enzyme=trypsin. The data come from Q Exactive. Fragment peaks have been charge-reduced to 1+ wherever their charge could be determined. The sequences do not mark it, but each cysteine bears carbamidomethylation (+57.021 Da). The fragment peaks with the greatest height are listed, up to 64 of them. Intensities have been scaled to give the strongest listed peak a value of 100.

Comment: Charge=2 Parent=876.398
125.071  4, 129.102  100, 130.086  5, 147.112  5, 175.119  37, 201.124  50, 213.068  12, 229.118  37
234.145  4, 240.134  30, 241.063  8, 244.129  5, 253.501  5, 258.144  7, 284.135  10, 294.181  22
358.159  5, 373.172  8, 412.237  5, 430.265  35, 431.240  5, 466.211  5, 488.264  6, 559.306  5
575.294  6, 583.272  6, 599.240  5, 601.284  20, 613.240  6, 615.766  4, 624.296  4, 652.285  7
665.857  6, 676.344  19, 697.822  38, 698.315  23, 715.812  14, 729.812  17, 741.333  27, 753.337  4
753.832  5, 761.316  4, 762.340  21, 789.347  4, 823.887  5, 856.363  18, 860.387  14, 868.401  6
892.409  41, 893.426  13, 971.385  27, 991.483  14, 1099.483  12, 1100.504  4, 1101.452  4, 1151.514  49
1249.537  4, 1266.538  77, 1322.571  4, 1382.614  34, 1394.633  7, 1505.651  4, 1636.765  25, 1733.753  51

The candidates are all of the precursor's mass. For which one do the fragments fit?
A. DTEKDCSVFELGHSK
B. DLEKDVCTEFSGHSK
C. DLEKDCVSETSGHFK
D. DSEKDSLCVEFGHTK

Answer: C (DLEKDCVSETSGHFK).

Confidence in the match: confident
Ions assigned:
* 129.102 = y(1)-H2O+
* 130.086 = y(1)-NH3+
* 147.112 = y(1)+
* 201.124 = a(2)+
* 229.118 = b(2)+
* 240.134 = internal EK-H2O
* 244.129 = internal KD
* 258.144 = internal EK
* 294.181 = y(2)+
* 358.159 = b(3)+
* 373.172 = internal EKD
* 431.240 = y(3)+
* 488.264 = y(4)+
* 575.294 = y(5)+
* 583.272 = b(5)-H2O+
* 601.284 = b(5)+
* 652.285 = b(12)-H2O++
* 676.344 = y(6)+
* 697.822 = y(12)++
* 729.812 = b(13)++
* 753.337 = y(13)-H2O++
* 753.832 = y(13)-NH3++
* 761.316 = b(6)+
* 762.340 = y(13)++
* 860.387 = b(7)+
* 892.409 = y(8)+
* 991.483 = y(9)+
* 1151.514 = y(10)+
* 1266.538 = y(11)+
* 1394.633 = y(12)+
* 1505.651 = y(13)-H2O+
* 1636.765 = y(14)+